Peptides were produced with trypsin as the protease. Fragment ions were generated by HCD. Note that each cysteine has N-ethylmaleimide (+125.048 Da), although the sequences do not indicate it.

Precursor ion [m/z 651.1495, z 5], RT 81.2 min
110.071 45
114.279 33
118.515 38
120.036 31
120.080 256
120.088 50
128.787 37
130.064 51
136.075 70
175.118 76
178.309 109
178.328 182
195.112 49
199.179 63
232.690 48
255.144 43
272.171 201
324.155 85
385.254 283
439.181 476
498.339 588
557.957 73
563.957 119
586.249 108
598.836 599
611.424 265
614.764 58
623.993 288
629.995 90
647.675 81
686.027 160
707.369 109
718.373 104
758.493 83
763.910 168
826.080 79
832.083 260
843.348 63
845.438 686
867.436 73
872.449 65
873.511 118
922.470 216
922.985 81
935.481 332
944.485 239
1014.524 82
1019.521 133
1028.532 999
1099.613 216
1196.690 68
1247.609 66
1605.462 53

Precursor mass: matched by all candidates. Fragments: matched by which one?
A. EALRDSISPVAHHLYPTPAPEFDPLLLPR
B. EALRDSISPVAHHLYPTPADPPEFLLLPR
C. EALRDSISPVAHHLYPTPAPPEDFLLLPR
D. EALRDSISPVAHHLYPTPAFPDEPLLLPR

Candidate C. Count the b and y ions that match: 18 for A, 19 for B, 21 for C and 16 for D.

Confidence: confident
Peak assignments: 110.07 is imm. H, 120.08 is imm. F, 136.08 is imm. Y, 175.12 is y1, 195.11 is int(PP), 255.14 is y2-NH3, 272.17 is y2, 324.16 is int(PPE), 385.25 is y3, 439.18 is int(PPED), 498.34 is y4, 563.96 is b15+++, 586.25 is int(PPEDF), 598.84 is y10++, 611.42 is y5, 630.00 is b17+++, 686.03 is b19+++, 707.37 is b13++, 718.37 is b20+++, 758.49 is y6, 763.91 is b14++, 832.08 is b23+++, 845.44 is b15++, 872.45 is b8, 873.51 is y7, 935.48 is b17-H2O++, 944.49 is b17++, 1019.52 is b19-H2O++, 1028.53 is b19++, 1099.61 is y9, 1247.61 is b23++